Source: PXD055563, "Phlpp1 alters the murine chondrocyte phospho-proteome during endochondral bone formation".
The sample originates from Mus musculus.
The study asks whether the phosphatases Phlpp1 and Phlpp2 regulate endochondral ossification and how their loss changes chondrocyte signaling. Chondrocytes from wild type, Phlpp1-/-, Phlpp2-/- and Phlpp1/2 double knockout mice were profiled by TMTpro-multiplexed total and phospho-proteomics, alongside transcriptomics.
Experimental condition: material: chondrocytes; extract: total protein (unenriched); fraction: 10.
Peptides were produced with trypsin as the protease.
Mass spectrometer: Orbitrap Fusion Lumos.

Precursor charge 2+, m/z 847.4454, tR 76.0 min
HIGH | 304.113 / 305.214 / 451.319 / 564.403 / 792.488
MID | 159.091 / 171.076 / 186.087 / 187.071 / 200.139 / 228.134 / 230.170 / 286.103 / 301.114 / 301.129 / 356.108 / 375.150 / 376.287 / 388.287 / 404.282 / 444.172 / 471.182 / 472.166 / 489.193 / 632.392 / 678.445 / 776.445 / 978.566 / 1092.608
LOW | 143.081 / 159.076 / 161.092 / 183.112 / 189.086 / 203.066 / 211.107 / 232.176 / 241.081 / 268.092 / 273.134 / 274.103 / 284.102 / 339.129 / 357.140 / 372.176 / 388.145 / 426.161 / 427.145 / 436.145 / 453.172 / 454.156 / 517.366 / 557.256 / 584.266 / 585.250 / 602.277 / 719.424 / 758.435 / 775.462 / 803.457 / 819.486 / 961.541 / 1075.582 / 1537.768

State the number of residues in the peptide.
It contains 12 residues.

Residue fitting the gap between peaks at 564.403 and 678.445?
The two peaks differ by 114.042; this matches asparagine (N), residue mass 114.043.

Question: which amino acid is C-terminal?
K (lysine).

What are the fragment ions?
451.319 y1
792.488 y4
305.214 cleaved tag
304.113 b3
564.403 y2
678.445 y3
286.103 b3-H2O
171.076 b2-H2O
472.166 b5-NH3
1092.608 y6
489.193 b5
301.114 int. DAN
186.087 int. AN
228.134 int. NI
187.071 int. DA
978.566 y5
301.129 int. NW
375.150 b4
471.182 b5-H2O
159.091 Imm-W
200.139 int. NI-CO
189.086 b2
602.277 b6
273.134 int. NW-CO
159.076 int. DA-CO
775.462 y4-NH3
388.145 int. SDAN
161.092 a2
1075.582 y6-NH3
274.103 int. SDA
203.066 int. SD
357.140 b4-H2O
961.541 y5-NH3
585.250 b6-NH3
584.266 b6-H2O

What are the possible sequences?
TSDANINWNNLK[TMTpro] [0.99]